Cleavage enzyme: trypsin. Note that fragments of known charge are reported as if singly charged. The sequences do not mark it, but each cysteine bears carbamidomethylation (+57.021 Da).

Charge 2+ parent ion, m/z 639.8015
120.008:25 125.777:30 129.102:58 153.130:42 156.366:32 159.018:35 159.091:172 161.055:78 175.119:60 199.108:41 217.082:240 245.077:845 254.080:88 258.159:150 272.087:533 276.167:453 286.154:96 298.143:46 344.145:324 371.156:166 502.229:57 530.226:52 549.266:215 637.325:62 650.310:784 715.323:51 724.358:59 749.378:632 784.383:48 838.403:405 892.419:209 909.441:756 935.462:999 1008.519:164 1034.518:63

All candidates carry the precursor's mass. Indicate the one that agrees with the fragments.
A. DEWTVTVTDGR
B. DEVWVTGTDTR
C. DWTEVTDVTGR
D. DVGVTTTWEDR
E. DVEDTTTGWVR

Option B: DEVWVTGTDTR.

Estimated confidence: 99%
Marked peaks:
mz,ion
159.091,Imm-W
175.119,y1+
217.082,a2+
245.077,b2+
258.159,y2-H2O+
276.167,y2+
286.154,int VW
344.145,b3+
502.229,a4+
530.226,b4+
549.266,y5+
650.310,y6+
749.378,y7+
935.462,y8+
1034.518,y9+